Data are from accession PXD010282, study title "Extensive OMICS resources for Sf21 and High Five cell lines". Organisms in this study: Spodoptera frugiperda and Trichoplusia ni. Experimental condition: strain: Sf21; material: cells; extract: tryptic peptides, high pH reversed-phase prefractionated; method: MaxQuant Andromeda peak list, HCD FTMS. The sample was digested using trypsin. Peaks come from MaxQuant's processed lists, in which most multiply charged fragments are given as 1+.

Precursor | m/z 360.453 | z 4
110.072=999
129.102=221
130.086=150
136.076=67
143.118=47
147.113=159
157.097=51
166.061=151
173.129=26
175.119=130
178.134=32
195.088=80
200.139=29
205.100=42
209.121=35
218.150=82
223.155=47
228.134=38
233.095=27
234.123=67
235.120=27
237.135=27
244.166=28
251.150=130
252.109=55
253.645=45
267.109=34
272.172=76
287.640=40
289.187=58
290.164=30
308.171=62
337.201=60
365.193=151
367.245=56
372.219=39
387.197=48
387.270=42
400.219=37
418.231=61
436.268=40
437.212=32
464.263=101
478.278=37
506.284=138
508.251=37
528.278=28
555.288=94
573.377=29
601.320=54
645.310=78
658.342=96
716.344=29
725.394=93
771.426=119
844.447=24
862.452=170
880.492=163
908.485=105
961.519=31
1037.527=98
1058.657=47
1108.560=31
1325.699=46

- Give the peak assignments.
  * 147.113 = y1
* 218.150 = y2
* 289.187 = y3
* 418.231 = y4
* 555.288 = y5
* 725.394 = y7
* 862.452 = y8
* 961.519 = y9
* 1325.699 = y13
* 251.150 = b2
* 308.171 = b3
* 365.193 = b4
* 478.278 = b5
* 771.426 = b8
* 129.102 = y1-H2O
* 130.086 = y1-NH3
* 200.139 = y2-H2O
* 400.219 = y4-H2O
* 844.447 = y8-H2O
* 290.164 = b3-H2O
* 223.155 = a2
* 337.201 = a4
* 195.088 = internal-HG
* 228.134 = internal-GGL
* 237.135 = internal-VH
* 252.109 = internal-HGG
* 267.109 = internal-HE
* 437.212 = internal-GLHE
* 110.072 = Imm-H

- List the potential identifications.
  IHGGLVHGLHEAAK
Estimated confidence: high